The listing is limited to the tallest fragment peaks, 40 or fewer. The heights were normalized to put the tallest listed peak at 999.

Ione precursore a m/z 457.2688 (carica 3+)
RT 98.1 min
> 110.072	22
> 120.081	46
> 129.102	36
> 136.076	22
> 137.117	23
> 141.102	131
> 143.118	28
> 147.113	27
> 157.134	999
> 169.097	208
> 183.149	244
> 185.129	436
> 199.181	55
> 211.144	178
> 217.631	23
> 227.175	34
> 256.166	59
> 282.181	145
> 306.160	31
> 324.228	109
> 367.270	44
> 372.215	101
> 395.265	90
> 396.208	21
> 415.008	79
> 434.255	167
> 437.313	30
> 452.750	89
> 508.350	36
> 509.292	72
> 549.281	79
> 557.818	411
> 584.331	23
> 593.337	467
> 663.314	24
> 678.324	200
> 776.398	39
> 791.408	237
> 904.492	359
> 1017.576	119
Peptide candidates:
  AIAPILLEDMRK (confidence 99%)
PTMs: none
Formula: C61H108N16O17S
Monoisotopic mass: 1368.7799 Da
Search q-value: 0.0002
Source protein: Integrator complex subunit 11 (IntS11, Q9VAH9)
Organism: Drosophila melanogaster
Peak annotations: 129.10 is y1-H2O; 141.10 is int(AP-CO); 147.11 is y1; 157.13 is a2; 169.10 is int(AP); 183.15 is int(PI-CO); 185.13 is b2; 199.18 is int(IL-CO); 211.14 is int(PI); 217.63 is y3++; 227.18 is int(IL); 256.17 is b3; 282.18 is int(IAP); 324.23 is int(PIL); 372.22 is y9+++; 395.27 is int(IAPI); 396.21 is y6++; 434.26 is y3; 437.31 is int(PILL); 452.75 is y7++; 509.29 is y8++; 549.28 is y4; 557.82 is y9++; 584.33 is y10-H2O++; 593.34 is y10++; 678.32 is y5; 791.41 is y6; 904.49 is y7; 1017.58 is y8

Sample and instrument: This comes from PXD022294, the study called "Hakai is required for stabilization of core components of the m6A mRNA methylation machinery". Derived from Drosophila melanogaster. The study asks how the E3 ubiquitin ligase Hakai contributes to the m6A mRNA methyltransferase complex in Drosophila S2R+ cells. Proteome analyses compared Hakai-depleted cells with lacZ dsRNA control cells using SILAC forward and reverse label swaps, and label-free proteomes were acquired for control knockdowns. Experimental condition: strain: S2R+; material: cells; silac mix: Hakai knockdown (heavy) vs lacZ control knockdown (light), forward. Cleavage enzyme: trypsin. MS2 spectra: HCD, acquired on Q Exactive Plus.